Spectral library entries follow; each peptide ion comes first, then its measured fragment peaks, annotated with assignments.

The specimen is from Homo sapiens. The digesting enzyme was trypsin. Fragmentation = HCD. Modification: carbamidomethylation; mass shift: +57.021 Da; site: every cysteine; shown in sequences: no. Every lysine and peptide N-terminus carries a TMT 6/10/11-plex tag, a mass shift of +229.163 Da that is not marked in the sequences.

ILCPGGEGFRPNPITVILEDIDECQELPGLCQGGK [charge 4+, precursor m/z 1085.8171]
101.072/6 (imm. Q)
110.072/4
120.081/7 (imm. F)
133.043/15 (imm. C(cam))
136.076/12
155.082/15 (PG internal)
159.092/4
168.066/4
175.119/12
176.160/3
181.730/3
183.150/4
201.124/4 (TV internal)
204.087/4
213.087/4
219.257/5
219.266/15
219.272/12
227.103/5
229.119/5 (DI internal)
230.170/40 (tag ion)
240.171/3
241.082/4
245.077/4 (ED internal)
248.181/15
258.108/12 (QE internal)
268.166/10 (LPG internal)
272.070/14
289.096/17 (CQ internal)
315.260/3 (a1)
343.254/25 (b1)
358.161/6 (LED internal)
376.276/30 (y1)
392.171/5
397.208/4 (ELPG internal)
400.128/4 (ECQ-H2O internal)
401.113/3
418.139/13 (ECQ internal)
433.297/7 (y2)
456.339/5 (b2)
490.319/31 (y3)
523.288/36 (y8^2)
562.692/4
575.290/4
588.374/4 (a3)
601.351/4 (y4-NH3)
614.000/6
616.370/18 (b3)
618.377/12 (y4)
640.685/5
722.409/4
764.400/7 (b12^2)
778.407/28 (y5)
835.494/4
839.489/12
855.972/4
869.468/4 (b14^2)
869.971/13
876.540/4
910.988/5 (b15-H2O^2)
911.489/12
919.992/17 (b15^2)
948.014/4
948.513/13 (y7)
969.527/41 (b16^2)
1026.069/21 (b17^2)
1045.567/100 (y8)
1056.917/4
1062.535/5
1082.613/7 (b18^2)
1147.632/13
1159.653/12
1204.645/17 (b20^2)
1205.150/50
1318.701/13 (b22^2)
1383.726/11
1542.909/4
1592.288/15
Probability: 0.99

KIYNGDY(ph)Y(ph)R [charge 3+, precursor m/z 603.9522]
101.071/4
105.066/10
109.029/4
110.072/9
111.044/7
112.087/11 (imm. R-NH3)
115.087/5
116.071/5
133.043/7
136.062/10
136.076/17 (imm. Y)
142.086/4
144.066/3
147.044/4
147.102/34
152.057/8
154.087/5
158.093/7 (y1-NH3)
173.150/4
175.119/20 (y1)
176.160/4
181.061/7
188.160/4
193.098/9
199.071/4
216.042/30 (imm. Y(ph))
216.098/16
230.170/36 (tag ion)
237.135/3
240.098/4
242.150/4
248.181/19
280.220/20
286.059/3
294.218/21 (b1^2)
301.477/3
330.110/5
336.762/16
350.760/13 (b2^2)
355.041/4
373.053/5
376.276/5
385.052/13
387.051/7
401.122/5 (y2-NH3)
403.064/10
405.063/6
418.294/10
423.074/4
430.302/5
432.292/7 (b3^2)
433.311/4
440.805/4
451.070/5
457.110/5
469.080/17
475.121/12
477.120/7
489.314/9 (b4^2)
515.086/5
517.824/5 (b5^2)
526.338/3
531.147/5
539.342/6
543.388/4
549.158/19
550.641/9
550.974/14
551.157/7
562.294/10
566.831/5
567.325/4
571.292/8 (precursor-H3PO4^3)
571.627/30
575.338/36 (b6^2)
577.296/38
577.630/100
581.213/11
587.429/6 (b1)
597.948/4 (precursor-H2O^3)
598.281/18 (precursor-NH3^3)
626.257/6
656.871/3
661.176/11 (y3)
696.851/7 (b7^2)
739.395/3
753.260/6
769.360/4
777.372/4
777.871/8
778.368/10
786.876/12
787.379/14
817.852/3
818.856/6
826.863/6
827.863/7
833.231/6 (y5)
871.430/7
1030.363/4
Probability: 0.99

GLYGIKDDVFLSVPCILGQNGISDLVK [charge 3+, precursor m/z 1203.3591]
101.072/4 (imm. Q)
110.072/8
120.081/4 (imm. F)
136.076/3 (imm. Y)
138.055/21
159.092/3
169.098/4
175.119/6
176.160/4
204.087/5
212.103/3
219.617/15
219.622/4
230.096/5 (PC-CO internal)
230.171/57 (tag ion)
248.181/19
253.912/3
258.091/48 (PC internal)
274.122/3 (CI internal)
280.166/14
282.182/4
287.192/5 (b1)
340.161/3
343.180/11
371.175/32 (PCI internal)
372.281/3 (a2)
376.276/61 (y1)
400.276/14 (b2)
475.345/22 (y2)
484.259/11 (PCIL internal)
519.301/3
537.261/11
545.856/4 (b6^2)
563.339/3 (b3)
588.429/46 (y3)
603.370/22 (b7^2)
620.359/6 (b4)
631.355/3
660.382/4
660.882/90 (b8^2)
685.942/3
703.454/10 (y4)
710.416/34 (b9^2)
748.453/3
769.953/19
774.945/3 (b10-H2O^2)
783.453/4
783.950/57 (b10^2)
787.941/4
790.488/39 (y5)
817.496/5
826.495/12
839.991/6
840.493/47 (b11^2)
869.507/4
871.989/3 (y14^2)
874.500/10
874.961/4
875.004/100 (b12-H2O^2)
883.506/6
884.009/71 (b12^2)
903.572/12 (y6)
919.544/5
924.538/44 (b13-H2O^2)
933.545/28 (b13^2)
940.540/5
960.592/14 (y7)
1048.086/3
1062.081/9 (b15^2)
1074.639/22 (y8)
1082.633/4
1185.662/4 (y9-NH3)
1205.729/9 (b7)
1242.688/5 (y10-NH3)
1259.715/33 (y10)
1320.758/20 (b8)
1355.780/4 (y11-NH3)
1372.805/23 (y11)
1419.821/11 (b9)
1485.891/7 (y12)
1510.800/4 (b24^2)
1566.890/10 (b10)
1592.867/5
1679.967/10 (b11)
1725.941/12 (y14-NH3)
1739.019/4 (a12)
1742.968/34 (y14)
1748.995/12 (b12-H2O)
1767.003/10 (b12)
1848.060/13 (b13-H2O)
1866.082/5 (b13)
1867.077/11
3039.696/4
Probability: 0.99

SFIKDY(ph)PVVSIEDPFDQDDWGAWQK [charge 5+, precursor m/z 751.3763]
102.055/5 (imm. E)
111.044/4
112.051/61
114.128/7
120.081/9 (imm. F)
123.123/4
132.081/4
136.062/91
142.086/6
145.050/4
147.102/12
152.057/100
153.041/5
159.092/62 (imm. W)
166.073/5
169.097/6
169.134/8
170.060/10
173.129/14
173.149/5
175.119/6
182.260/4
185.092/6
187.087/8
192.808/4
197.092/4
201.123/7
212.160/43
217.134/12
226.082/6
227.067/4
230.170/17 (tag ion)
244.092/4
245.128/5
248.181/10
261.145/4
306.048/6
312.049/16
330.060/18
337.197/4 (y3-NH3^2)
343.107/5
345.710/8 (y3^2)
360.155/11 (DPF internal)
376.276/50 (y1)
407.470/4
433.176/10
467.810/12 (b4^2)
475.185/6 (DPFD internal)
486.324/5 (y2-H2O)
487.307/12 (y2-NH3)
488.214/4 (PFDQ internal)
489.203/7
504.334/57 (y2)
507.214/9
524.821/4
525.324/32 (b5^2)
531.214/6
559.302/4
569.292/6
603.241/8 (PFDQD internal)
609.289/6 (y8-NH3^2)
646.337/4
646.839/45 (b6^2)
690.413/22 (y3)
695.364/7 (b7^2)
700.257/4
704.913/4
711.892/6
730.901/22
735.003/5
742.872/4
744.898/42 (b8^2)
761.448/9 (y4)
771.443/5
780.438/11
780.936/12
794.433/24 (b9^2)
818.470/18 (y5)
828.944/26 (b10-H2O^2)
829.445/40 (b10-H2O^2 13C)
849.670/5
880.997/4
885.983/5 (b11-NH3^2)
967.536/4
988.465/5
1004.552/6 (y6)
1008.017/6 (b13-NH3^2)
1016.520/10 (b13^2)
1017.026/17 (b13^2 13C)
1369.560/4
1723.803/4
2203.688/4
2251.235/4
2303.170/4
2683.661/4
3069.286/5
3078.923/4
3084.444/5
3177.286/4
3786.424/4
Probability: 0.99

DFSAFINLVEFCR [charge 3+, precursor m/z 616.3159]
110.072/12
120.081/100 (imm. F)
133.043/13 (imm. C(cam))
133.503/9
171.818/9
175.119/50 (y1)
197.129/9
200.139/16
204.667/10
219.597/20
219.603/43
230.171/14 (tag ion)
248.181/15
318.123/16 (y2-NH3)
492.267/12 (b2)
499.039/11
504.995/10
579.297/16 (b3)
611.262/17 (y4)
622.340/32 (a4)
650.334/81 (b4)
710.328/41 (y5)
714.474/12
769.410/17 (a5)
797.405/66 (b5)
878.806/11
940.045/11
1263.884/13
Probability: 0.99